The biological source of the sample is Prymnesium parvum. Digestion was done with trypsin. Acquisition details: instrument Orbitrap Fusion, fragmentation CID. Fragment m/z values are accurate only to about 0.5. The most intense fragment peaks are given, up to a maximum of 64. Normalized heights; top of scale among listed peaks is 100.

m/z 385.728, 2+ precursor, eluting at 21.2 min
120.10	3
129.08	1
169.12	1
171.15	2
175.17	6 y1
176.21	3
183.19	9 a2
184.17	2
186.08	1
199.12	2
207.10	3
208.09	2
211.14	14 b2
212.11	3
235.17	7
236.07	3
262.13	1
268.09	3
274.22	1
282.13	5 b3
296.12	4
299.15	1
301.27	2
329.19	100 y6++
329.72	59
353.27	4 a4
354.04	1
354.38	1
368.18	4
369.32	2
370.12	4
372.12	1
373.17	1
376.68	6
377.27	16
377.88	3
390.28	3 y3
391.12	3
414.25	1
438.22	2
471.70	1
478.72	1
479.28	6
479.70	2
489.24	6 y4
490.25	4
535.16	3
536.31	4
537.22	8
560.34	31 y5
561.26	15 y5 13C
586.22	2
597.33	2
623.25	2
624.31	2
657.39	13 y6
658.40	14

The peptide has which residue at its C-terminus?
Arginine (R)

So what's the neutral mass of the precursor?
769.441 Da, where the mass equals 2 times (m/z − 1.00728).

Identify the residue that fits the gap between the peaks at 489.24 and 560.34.
The residue matching the gap of 71.10 is alanine (A), residue mass 71.04.

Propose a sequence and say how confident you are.
IPAVQSR
Confidence: high

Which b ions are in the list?
b2 and b3.

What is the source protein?
Heat shock protein 70 (AB1Y20_014530, A0AB34IAS9), residues 349 to 355.

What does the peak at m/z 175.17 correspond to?
m/z 175.17 is due to y1, that is, the last residue (R), charge 1+.

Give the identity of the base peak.
What appears at m/z 329.19 is y6++, namely the last 6 residues (PAVQSR), charge 2+.